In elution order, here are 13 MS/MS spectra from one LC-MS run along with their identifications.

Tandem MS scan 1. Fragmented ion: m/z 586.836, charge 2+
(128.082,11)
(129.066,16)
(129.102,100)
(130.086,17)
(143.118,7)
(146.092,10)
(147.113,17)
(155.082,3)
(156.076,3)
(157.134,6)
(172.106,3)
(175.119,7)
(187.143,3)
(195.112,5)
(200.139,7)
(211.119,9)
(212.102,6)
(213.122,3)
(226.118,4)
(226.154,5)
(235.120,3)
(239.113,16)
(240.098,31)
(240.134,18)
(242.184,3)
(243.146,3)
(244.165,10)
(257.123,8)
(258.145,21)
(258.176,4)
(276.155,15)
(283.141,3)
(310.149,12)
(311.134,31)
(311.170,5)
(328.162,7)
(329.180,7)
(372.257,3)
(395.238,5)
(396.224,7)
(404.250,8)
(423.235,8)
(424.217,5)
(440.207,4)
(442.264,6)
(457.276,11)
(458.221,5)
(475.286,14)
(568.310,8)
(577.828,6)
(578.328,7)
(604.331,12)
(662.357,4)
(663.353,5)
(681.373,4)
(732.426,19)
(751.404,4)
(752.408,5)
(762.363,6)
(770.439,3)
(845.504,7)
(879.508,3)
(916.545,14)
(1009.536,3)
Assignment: QQAIKEAKEK (99%)
Explained intensity: 69%
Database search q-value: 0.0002
Ion assignments: 129.102 = y1-H2O, 311.134 = b3-NH3, 240.098 = b2-NH3, 258.145 = y2-H2O, 732.426 = y6, 130.086 = y1-NH3, 147.113 = y1, 239.113 = b2-H2O, 276.155 = y2, 916.545 = y8, 475.286 = y4, 604.331 = y5, 310.149 = b3-H2O, 457.276 = y4-H2O, 404.250 = y3, 257.123 = b2, 423.235 = b4-H2O, 329.180 = int KEA, 200.139 = int AK, 845.504 = y7, 578.328 = precursor-NH3++, 328.162 = b3, 577.828 = precursor-H2O++, 442.264 = int AIKE, 311.170 = int KEA-H2O, 424.217 = b4-NH3, 458.221 = int EAKE, 751.404 = b7-H2O, 242.184 = int IK, 1009.536 = b9-NH3, 879.508 = b8-H2O

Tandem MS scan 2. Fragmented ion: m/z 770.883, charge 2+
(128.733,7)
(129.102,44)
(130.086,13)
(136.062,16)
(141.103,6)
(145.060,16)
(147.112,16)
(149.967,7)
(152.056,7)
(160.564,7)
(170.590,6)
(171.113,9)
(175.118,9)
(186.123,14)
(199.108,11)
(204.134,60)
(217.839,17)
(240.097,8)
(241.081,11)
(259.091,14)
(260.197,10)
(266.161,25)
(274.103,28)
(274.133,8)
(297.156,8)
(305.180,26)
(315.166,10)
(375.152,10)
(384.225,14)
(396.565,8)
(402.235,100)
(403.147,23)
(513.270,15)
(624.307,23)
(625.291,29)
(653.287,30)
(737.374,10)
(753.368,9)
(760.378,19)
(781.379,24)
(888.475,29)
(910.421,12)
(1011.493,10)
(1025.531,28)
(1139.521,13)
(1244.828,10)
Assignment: SGEELHKETQPTGK (99%)
Explained intensity: 76%
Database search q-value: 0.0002
Ion assignments: 402.235 = y4, 204.134 = y2, 129.102 = y1-H2O, 653.287 = b6, 888.475 = y8, 625.291 = a6, 274.103 = b3, 1025.531 = y9, 305.180 = y3, 266.161 = int HK, 781.379 = b7, 403.147 = b4, 760.378 = y7, 145.060 = b2, 147.112 = y1, 513.270 = y9++, 186.123 = y2-H2O, 384.225 = y4-H2O, 259.091 = int EE, 1139.521 = b10, 130.086 = y1-NH3, 910.421 = b8, 199.108 = int PT, 241.081 = int EE-H2O, 375.152 = a4, 171.113 = int PT-CO

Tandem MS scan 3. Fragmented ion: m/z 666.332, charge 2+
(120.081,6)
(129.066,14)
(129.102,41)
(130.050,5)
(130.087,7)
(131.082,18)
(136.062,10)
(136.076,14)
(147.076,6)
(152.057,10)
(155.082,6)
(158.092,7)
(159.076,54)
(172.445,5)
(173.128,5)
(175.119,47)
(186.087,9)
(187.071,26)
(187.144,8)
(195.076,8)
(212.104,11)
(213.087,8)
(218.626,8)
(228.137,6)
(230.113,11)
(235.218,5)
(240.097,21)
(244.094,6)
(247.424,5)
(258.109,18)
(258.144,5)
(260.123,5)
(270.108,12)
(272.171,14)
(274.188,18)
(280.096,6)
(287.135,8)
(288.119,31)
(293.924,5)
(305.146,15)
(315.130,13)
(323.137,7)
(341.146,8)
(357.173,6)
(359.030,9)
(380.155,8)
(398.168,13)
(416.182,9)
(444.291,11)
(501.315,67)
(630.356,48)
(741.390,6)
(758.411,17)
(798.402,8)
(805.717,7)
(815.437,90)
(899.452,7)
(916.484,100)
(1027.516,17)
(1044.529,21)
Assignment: TGEQTGQEGGIVR (99%)
Explained intensity: 70%
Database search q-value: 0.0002
Ion assignments: 916.484 = y9, 815.437 = y8, 501.315 = y5, 159.076 = b2, 630.356 = y6, 175.119 = y1, 288.119 = b3, 187.071 = int GE, 240.097 = int EQ-H2O, 258.109 = int EQ, 131.082 = a2, 274.188 = y2, 1027.516 = y10-NH3, 758.411 = y7, 315.130 = int GEQ, 398.168 = b4-H2O, 270.108 = b3-H2O, 212.104 = int QT-H2O, 230.113 = int QT, 444.291 = y4, 186.087 = int GQ, 798.402 = y8-NH3, 287.135 = int QTG, 158.092 = y1-NH3, 899.452 = y9-NH3, 741.390 = y7-NH3, 244.094 = int EGG, 260.123 = a3

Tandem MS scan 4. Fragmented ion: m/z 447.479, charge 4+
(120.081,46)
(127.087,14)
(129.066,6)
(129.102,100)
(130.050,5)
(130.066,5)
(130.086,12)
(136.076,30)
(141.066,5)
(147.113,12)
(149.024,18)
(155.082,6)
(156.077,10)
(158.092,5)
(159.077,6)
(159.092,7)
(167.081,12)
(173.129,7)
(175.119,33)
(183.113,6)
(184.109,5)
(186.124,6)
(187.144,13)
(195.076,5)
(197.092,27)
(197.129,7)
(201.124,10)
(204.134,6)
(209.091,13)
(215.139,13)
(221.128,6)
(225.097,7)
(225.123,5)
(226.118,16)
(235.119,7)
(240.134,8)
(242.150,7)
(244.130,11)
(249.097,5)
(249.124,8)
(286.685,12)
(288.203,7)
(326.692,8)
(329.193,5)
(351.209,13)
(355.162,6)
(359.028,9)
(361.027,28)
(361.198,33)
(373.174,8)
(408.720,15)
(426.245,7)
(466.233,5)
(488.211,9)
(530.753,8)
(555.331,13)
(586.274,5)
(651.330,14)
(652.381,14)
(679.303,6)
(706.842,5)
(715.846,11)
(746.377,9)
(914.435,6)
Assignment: IDKELQEDDEQRLR (99%)
Explained intensity: 23%
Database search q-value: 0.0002
Ion assignments: 175.119 = y1, 408.720 = y6++, 651.330 = y10++, 351.209 = y5++, 555.331 = y4-NH3, 286.685 = y4++, 715.846 = y11++, 201.124 = a2, 530.753 = y8++, 373.174 = int DKE, 288.203 = y2, 235.119 = b4-NH3++, 355.162 = int DKE-H2O, 914.435 = y7-NH3, 466.233 = y7++, 706.842 = y11-H2O++, 158.092 = y1-NH3, 586.274 = y9-NH3++

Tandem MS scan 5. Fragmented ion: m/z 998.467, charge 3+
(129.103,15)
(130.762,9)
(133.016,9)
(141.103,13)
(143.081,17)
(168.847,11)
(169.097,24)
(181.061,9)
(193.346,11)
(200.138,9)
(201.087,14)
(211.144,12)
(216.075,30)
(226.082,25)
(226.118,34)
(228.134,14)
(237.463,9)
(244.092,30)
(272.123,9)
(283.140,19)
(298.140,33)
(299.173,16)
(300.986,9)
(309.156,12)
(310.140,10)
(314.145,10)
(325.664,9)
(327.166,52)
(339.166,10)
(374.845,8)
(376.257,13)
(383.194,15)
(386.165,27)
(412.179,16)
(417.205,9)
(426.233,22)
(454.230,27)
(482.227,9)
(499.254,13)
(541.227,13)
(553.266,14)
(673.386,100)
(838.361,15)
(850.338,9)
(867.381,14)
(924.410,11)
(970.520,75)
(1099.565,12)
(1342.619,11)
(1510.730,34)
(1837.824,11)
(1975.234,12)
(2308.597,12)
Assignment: AAENLAQNESEPQTPANEEPAEPAEKTK (90%)
Explained intensity: 55%
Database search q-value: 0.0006
Ion assignments: 673.386 = y6, 970.520 = y9, 327.166 = int PQT, 1510.730 = y14, 298.140 = int EPA, 386.165 = b4, 426.233 = int PAEK, 283.140 = int PAN, 143.081 = b2, 412.179 = int PANE, 299.173 = int NLA, 129.103 = y1-H2O, 553.266 = b6-NH3, 499.254 = b5, 376.257 = y3, 541.227 = int PANEE, 1099.565 = y10, 309.156 = int PQT-H2O, 924.410 = b9-NH3, 314.145 = int AQN, 272.123 = b3, 482.227 = b5-NH3

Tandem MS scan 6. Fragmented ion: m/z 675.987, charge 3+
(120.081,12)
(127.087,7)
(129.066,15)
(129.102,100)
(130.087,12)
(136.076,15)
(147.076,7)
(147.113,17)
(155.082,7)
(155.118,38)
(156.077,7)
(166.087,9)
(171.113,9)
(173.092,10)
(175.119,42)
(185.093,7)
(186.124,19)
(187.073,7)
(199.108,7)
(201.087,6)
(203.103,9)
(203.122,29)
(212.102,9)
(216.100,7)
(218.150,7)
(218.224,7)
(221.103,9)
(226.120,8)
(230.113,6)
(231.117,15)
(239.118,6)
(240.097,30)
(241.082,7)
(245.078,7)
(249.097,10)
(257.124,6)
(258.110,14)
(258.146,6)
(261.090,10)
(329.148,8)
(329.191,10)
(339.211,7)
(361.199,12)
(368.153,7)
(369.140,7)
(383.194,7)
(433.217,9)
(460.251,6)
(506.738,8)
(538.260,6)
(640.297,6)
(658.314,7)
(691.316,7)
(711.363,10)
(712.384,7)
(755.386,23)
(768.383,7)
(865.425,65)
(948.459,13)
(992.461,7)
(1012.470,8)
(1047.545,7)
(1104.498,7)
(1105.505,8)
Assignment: VMEQQEAVVM[Oxidation]PGNHAVDR (90%)
Explained intensity: 25%
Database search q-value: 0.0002
Ion assignments: 865.425 = y8, 175.119 = y1, 203.122 = a2, 231.117 = b2, 711.363 = y6, 433.217 = y8++, 329.148 = int QEA, 506.738 = y9++, 1012.470 = y9, 768.383 = y7, 460.251 = y4

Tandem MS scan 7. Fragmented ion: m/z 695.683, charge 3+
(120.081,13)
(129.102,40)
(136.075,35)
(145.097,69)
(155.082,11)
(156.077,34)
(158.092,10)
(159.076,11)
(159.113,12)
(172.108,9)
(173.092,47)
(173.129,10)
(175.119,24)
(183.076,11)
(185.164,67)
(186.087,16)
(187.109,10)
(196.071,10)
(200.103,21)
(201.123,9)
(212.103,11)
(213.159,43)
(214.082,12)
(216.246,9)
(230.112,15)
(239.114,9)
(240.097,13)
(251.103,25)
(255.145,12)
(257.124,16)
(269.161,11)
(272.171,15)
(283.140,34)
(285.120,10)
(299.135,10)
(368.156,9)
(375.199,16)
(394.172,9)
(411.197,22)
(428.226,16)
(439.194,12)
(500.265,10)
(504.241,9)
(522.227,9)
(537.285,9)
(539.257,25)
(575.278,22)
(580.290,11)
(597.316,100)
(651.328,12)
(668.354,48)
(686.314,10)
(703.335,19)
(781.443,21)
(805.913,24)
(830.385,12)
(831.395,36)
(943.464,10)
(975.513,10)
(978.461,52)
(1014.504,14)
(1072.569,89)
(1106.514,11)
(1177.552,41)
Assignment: TAGSSAPGQQQPGHLAPPMPR (99%)
Explained intensity: 45%
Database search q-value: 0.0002
Ion assignments: 597.316 = y5, 1072.569 = y10, 145.097 = a2, 668.354 = y6, 173.092 = b2, 283.140 = int PGQ, 539.257 = int PGQQQ, 805.913 = y15++, 175.119 = y1, 411.197 = int PGQQ, 781.443 = y7, 230.112 = b3, 272.171 = y2, 255.145 = y2-NH3, 651.328 = y6-NH3, 155.082 = b2-H2O, 212.103 = b3-H2O, 580.290 = y5-NH3, 975.513 = y9, 158.092 = y1-NH3, 500.265 = y4, 299.135 = b4-H2O

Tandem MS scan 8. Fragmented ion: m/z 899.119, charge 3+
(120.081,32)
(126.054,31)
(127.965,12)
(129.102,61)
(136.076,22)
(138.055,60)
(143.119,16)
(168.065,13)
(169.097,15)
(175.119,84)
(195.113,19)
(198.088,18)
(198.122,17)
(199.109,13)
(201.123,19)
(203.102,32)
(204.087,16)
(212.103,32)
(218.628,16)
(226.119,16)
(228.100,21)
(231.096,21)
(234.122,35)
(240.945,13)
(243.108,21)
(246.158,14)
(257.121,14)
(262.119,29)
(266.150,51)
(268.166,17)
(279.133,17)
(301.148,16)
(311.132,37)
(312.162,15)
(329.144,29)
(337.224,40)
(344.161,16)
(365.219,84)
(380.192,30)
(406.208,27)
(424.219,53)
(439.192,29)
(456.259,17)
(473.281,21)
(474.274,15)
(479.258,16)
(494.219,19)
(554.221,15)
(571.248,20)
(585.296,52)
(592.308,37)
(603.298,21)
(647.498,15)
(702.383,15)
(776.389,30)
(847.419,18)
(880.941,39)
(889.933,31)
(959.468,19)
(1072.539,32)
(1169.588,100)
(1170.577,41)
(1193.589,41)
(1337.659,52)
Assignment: [Acetyl]-ANTQNPPAVPPTQPAPPQASTNTTPR (90%)
Explained intensity: 48%
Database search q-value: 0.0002
Ion assignments: 1169.588 = y11, 365.219 = int PPAV, 175.119 = y1, 424.219 = y8++, 585.296 = y11++, 1337.659 = y13, 266.150 = int PPA, 880.941 = y17++, 311.132 = b3-H2O, 592.308 = int PPTQPA, 1072.539 = y10, 380.192 = y7-NH3++, 776.389 = y7, 329.144 = b3, 439.192 = b4-H2O, 228.100 = b2, 571.248 = b5, 847.419 = y8, 456.259 = y4-H2O, 268.166 = int PAV, 301.148 = a3, 474.274 = y4, 554.221 = b5-NH3

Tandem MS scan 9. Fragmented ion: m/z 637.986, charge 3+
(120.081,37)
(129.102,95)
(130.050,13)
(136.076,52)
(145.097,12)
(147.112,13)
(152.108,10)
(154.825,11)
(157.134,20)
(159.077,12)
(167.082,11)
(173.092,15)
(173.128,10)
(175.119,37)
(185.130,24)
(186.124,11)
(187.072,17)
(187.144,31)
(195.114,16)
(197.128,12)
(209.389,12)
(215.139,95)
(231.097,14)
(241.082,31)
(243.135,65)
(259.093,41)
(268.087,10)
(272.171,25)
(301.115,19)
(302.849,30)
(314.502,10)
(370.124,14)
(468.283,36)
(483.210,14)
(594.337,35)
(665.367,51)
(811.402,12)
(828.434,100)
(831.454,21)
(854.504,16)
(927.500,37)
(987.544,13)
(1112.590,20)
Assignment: IEEELGENAVYAGSKFR (90%)
Explained intensity: 58%
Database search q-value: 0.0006
Ion assignments: 828.434 = y7, 215.139 = a2, 243.135 = b2, 136.076 = immonium Y, 665.367 = y6, 259.093 = int EE, 927.500 = y8, 175.119 = y1, 120.081 = immonium F, 594.337 = y5, 241.082 = int EE-H2O, 1112.590 = y10, 301.115 = int GEN, 187.072 = int GE, 483.210 = b4-H2O, 231.097 = int EE-CO, 159.077 = int GE-CO, 811.402 = y7-NH3

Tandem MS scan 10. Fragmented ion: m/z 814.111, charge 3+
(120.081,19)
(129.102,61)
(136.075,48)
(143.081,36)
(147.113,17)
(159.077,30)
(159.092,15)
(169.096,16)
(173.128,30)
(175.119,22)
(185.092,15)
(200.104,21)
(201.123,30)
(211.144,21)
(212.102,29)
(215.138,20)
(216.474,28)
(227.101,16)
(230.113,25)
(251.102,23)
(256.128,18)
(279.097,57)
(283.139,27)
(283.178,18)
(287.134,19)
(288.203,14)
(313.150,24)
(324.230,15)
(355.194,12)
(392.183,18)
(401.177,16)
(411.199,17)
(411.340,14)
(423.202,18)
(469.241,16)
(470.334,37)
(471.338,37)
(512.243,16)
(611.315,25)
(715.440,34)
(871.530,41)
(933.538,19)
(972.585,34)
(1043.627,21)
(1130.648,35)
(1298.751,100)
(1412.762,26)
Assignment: AAGTGATVITGQNPASATGVGKEILR (90%)
Explained intensity: 46%
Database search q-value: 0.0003
Ion assignments: 1298.751 = y13, 871.530 = y8, 143.081 = b2, 1130.648 = y11, 715.440 = y6, 972.585 = y9, 212.102 = int AGT-H2O, 283.139 = b4-H2O, 1412.762 = y14, 230.113 = int AGT, 611.315 = b8-H2O, 175.119 = y1, 1043.627 = y10, 200.104 = b3, 287.134 = int TGQ, 256.128 = int PAS, 411.199 = b6-H2O, 512.243 = b7-H2O, 401.177 = int TGQN, 288.203 = y2

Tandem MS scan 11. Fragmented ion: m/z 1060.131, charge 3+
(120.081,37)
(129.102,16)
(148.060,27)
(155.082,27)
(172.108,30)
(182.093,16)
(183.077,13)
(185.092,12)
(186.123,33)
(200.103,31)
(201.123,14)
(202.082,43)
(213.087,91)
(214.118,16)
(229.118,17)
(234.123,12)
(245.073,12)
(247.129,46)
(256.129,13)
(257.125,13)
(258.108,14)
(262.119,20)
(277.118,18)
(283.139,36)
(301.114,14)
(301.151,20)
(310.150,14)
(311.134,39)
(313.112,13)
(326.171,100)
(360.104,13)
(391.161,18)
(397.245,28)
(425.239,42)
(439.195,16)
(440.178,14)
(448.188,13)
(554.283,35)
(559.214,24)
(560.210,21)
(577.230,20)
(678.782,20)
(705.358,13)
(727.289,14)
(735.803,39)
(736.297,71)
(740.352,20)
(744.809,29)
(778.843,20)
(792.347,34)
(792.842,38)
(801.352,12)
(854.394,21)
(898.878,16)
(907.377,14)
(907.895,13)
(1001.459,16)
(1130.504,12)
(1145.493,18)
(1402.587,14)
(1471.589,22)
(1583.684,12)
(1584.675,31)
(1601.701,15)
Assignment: QAGAEGKKDEDEDDIPDLVEGENFESNVE (90%)
Explained intensity: 76%
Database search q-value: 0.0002
Ion assignments: 326.171 = int DIP, 213.087 = int PD, 736.297 = b14-NH3++, 247.129 = y2, 202.082 = int SN, 425.239 = int PDLV, 735.803 = b14-H2O++, 311.134 = b4-NH3, 792.842 = b15-NH3++, 120.081 = immonium F, 283.139 = int SNV-H2O, 554.283 = int PDLVE, 792.347 = b15-H2O++, 186.123 = int GK, 1584.675 = b15-NH3, 200.103 = b2, 172.108 = a2, 744.809 = b14++, 148.060 = y1, 1471.589 = b14-NH3, 262.119 = int NF, 678.782 = b13-NH3++, 301.151 = int SNV, 391.161 = int ENF, 277.118 = int FE, 229.118 = y2-H2O, 214.118 = int NV, 898.878 = b17-NH3++, 182.093 = b2-H2O, 439.195 = b5-H2O, 1601.701 = b15, 440.178 = b5-NH3, 258.108 = int GAE, 310.150 = b4-H2O, 301.114 = int GEN, 183.077 = b2-NH3, 257.125 = b3, 360.104 = int DED, 801.352 = b15++, 234.123 = int NF-CO, 1583.684 = b15-H2O, 185.092 = int PD-CO

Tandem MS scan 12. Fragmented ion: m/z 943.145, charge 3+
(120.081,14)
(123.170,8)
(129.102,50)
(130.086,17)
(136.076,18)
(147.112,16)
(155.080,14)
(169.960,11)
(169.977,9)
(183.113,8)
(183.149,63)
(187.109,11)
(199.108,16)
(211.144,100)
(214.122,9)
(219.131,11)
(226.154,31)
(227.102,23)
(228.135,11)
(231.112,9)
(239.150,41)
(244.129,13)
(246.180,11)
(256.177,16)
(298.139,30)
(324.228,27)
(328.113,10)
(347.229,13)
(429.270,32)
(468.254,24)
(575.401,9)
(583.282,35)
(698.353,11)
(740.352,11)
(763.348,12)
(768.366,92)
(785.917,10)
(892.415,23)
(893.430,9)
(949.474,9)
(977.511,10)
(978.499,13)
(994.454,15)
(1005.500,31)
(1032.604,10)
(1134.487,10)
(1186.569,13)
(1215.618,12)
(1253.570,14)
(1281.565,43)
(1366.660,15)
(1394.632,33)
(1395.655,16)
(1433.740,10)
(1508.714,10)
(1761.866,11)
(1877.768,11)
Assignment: VRPDDGQPEASELPKQEQSHGLPLIS (90%)
Explained intensity: 39%
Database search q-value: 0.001
Ion assignments: 768.366 = b7, 1281.565 = b12, 239.150 = b2-NH3, 583.282 = b5, 1394.632 = b13, 429.270 = y4, 298.139 = int PEA, 324.228 = int LPL, 468.254 = b4, 256.177 = b2, 994.454 = b9, 1366.660 = a13, 120.081 = b2-NH3++, 1253.570 = a12, 219.131 = y2, 328.113 = int PDD

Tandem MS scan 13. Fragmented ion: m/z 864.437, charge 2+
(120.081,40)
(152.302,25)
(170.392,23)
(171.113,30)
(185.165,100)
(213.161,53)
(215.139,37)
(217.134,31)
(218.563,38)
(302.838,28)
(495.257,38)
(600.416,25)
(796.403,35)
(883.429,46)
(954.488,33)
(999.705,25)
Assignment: LVSEPTFASGLMSGFGK (90%)
Explained intensity: 62%
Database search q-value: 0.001
Ion assignments: 185.165 = a2, 213.161 = b2, 883.429 = y9, 120.081 = immonium F, 495.257 = y5, 796.403 = y8, 954.488 = y10, 171.113 = int GL

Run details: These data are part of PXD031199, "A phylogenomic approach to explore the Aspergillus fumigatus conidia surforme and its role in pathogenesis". Sample details: material: conidial surface peptides (trypsin shaving); medium: potato dextrose agar. Proteins were subjected to digestion with trypsin. Acquisition was done on Q Exactive HF.